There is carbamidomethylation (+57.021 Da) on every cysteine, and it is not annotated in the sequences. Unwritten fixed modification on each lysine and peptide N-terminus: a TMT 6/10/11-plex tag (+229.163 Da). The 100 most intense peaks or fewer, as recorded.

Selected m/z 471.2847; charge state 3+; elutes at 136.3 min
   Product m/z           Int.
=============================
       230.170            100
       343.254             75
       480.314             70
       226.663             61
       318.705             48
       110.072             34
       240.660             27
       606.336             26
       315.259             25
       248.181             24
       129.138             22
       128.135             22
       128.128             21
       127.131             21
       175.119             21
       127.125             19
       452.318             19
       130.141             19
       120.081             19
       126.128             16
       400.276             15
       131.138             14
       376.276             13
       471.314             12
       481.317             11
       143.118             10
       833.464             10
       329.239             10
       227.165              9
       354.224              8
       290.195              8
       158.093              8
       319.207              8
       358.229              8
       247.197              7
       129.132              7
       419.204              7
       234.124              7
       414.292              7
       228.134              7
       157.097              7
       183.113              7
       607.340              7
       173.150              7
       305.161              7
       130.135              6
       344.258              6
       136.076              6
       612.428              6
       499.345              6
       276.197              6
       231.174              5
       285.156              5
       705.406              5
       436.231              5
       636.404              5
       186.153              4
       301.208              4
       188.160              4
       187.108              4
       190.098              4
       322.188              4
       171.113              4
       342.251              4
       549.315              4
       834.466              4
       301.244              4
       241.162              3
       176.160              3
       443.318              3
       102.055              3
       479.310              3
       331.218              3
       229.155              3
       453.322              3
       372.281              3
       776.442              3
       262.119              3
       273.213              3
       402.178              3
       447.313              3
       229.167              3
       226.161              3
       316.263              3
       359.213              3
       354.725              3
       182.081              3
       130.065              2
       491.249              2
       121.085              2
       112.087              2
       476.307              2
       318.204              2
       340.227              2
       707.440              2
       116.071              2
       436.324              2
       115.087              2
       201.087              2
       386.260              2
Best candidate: LHVGAVGLNFR
Conf.: 99%
Other contenders: n/a
PTMs: only the fixed ones
Formula: C62[13C]4H107N18[15N]O15
Error: +1.7 ppm
Explained intensity: 73%
Cleavages seen: 10 of 10
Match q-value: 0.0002
Neutral mass: 1410.832 Da
Annotation: 175.119 y1; 322.188 y2; 436.231 y3; 549.315 y4; 606.336 y5; 705.406 y6; 776.442 y7; 833.464 y8; 343.254 b1; 480.314 b2; 240.660 b2^2; 290.195 b3^2; 636.404 b4; 318.705 b4^2; 707.440 b5; 354.224 b5^2; 158.093 y1-NH3; 305.161 y2-NH3; 419.204 y3-NH3; 315.259 a1; 452.318 a2; 143.118 int. AV-CO; 157.097 int. VG; 171.113 int. AV; 228.134 int. LN; 234.124 int. NF-CO; 262.119 int. NF; 285.156 int. GLN; 110.072 imm. H; 112.087 imm. R-NH3; 120.081 imm. F; 230.170 whole tag; 126.128 reporter; 127.125 reporter; 127.131 reporter; 128.128 reporter; 128.135 reporter; 129.132 reporter; 129.138 reporter; 130.135 reporter; 130.141 reporter; 131.138 reporter; 121.085 imm. F 13C; 231.174 whole tag 13C; 241.162 b2^2 13C; 316.263 a1 13C; 319.207 b4^2 13C; 344.258 b1 13C; 354.725 b5^2 13C; 453.322 a2 13C; 481.317 b2 13C; 607.340 y5 13C; 834.466 y8 13C

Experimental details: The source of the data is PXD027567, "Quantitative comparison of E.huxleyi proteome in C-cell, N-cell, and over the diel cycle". Sample source (organism): Emiliania huxleyi. Proteolytic enzyme: trypsin. MS instrument: Q Exactive HF | fragmentation: HCD.